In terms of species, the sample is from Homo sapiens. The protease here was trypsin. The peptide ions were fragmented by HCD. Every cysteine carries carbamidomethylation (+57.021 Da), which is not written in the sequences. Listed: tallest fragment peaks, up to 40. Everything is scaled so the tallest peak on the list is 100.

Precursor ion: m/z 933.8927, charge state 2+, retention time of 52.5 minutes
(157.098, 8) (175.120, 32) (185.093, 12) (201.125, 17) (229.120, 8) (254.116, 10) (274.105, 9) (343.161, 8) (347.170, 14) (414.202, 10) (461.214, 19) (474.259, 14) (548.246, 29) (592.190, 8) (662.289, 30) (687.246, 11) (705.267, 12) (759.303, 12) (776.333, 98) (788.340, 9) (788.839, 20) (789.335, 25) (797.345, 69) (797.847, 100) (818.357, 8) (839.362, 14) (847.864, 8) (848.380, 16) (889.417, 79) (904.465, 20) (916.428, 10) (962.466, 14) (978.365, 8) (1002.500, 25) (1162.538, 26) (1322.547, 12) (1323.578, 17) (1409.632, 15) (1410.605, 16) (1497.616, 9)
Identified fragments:
175.120  y(1) +R
347.170  y(3) +GN(deam)
461.214  y(4) +N
548.246  y(5) +S
662.289  y(6) +N
776.333  y(7) +N
889.417  y(8) +I
1002.500  y(9) +I
1162.538  y(10) +C
797.345  y(14)²⁺
847.864  y(15)²⁺ +T
274.105  b(3) +GDT
978.365  b(9)
759.303  y(7)-NH3
788.340  y(14)-H2O²⁺
788.839  y(14)-NH3²⁺
839.362  y(15)-NH3²⁺
687.246  b(7)-H2O
157.098  internal PS-CO
185.093  internal PS
592.190  internal PSSCC
789.335  y(14)-NH3²⁺+i
797.847  y(14)²⁺+i
Possible identities:
1. GDTPSSCCIINNSNGN(deam)R	probable, 90%
2. GDTPSSCCIINNSN(deam)GNR	unlikely, 5%
Localization is not certain.
Error: +4.1 ppm; Explained intensity: 76%; Bonds covered: 11 of 16; Source protein: Ketohexokinase (KHK, P50053); Organism: Homo sapiens; Neutral mass: 1865.771 Da; Residues the ladder does not order: G1-D2, P4-C7, G15-N16